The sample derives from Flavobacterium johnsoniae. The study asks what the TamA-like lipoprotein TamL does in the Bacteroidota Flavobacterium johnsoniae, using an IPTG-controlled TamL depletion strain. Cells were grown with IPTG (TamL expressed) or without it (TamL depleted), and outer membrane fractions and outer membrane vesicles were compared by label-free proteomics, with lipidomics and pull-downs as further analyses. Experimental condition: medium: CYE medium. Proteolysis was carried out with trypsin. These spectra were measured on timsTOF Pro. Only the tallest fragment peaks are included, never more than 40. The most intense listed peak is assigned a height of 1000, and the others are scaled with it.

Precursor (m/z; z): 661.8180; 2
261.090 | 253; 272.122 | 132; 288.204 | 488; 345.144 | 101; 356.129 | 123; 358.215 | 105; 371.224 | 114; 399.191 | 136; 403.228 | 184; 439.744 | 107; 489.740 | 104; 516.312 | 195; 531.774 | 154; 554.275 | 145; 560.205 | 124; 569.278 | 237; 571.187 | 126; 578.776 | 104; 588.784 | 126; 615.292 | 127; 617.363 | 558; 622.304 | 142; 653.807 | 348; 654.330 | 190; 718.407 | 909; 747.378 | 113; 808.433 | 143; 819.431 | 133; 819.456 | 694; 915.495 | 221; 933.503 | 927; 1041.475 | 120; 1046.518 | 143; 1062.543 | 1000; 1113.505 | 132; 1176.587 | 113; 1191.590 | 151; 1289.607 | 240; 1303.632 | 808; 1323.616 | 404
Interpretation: MEENTTTLDIR
Probability correct: 99%
Also possible: none found
Modifications: none
Chemical formula: C53H91N15O22S
Monoisotopic mass: 1321.6184 Da
Precursor error: +2.3 ppm
Intensity explained: 54%
Cleavages seen: 9 of 10
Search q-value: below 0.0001
Precursor neutral mass: 1321.621 Da
Identified fragments: 288.204 y2, 403.228 y3, 516.312 y4, 617.363 y5, 718.407 y6, 819.456 y7, 933.503 y8, 1062.543 y9, 531.774 y9^2, 1191.590 y10, 261.090 b2, 915.495 y8-H2O